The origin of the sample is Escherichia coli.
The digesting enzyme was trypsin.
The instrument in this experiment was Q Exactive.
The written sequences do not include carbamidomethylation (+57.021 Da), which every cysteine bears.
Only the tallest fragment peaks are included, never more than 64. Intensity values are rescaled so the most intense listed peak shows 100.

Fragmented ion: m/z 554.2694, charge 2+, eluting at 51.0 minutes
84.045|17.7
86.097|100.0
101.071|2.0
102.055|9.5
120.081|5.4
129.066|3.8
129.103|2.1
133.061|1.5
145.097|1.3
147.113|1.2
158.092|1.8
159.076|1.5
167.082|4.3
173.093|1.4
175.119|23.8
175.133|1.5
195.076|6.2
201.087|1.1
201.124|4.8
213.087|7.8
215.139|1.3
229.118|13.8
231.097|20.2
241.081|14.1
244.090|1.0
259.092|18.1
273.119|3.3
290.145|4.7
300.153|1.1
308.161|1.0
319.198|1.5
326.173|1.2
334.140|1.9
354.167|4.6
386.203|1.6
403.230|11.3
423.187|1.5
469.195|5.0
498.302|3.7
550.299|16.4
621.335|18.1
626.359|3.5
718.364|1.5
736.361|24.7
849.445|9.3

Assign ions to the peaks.
84.045	imm(E-H2O)
86.097	imm(L/I)
102.055	a1
120.081	imm(F)
158.092	y1-NH3
175.119	y1
201.124	internal ID-CO
229.118	internal ID
231.097	a2
241.081	b2-H2O
259.092	b2
273.119	y2-NH3
290.145	y2
300.153	internal IDA
334.140	internal DAF
354.167	b3-H2O
386.203	y3-NH3
403.230	y3
469.195	b4-H2O
550.299	y4
621.335	y5
736.361	y6
849.445	y7

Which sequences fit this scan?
{"EEIDAFLDR": 0.99}

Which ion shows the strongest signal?
The ion at m/z 86.097 is imm(L/I), corresponding to the immonium ion of leucine or isoleucine.

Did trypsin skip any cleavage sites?
None.

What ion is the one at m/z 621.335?
It is y5 at m/z 621.335: the last 5 residues (AFLDR), charge 1+.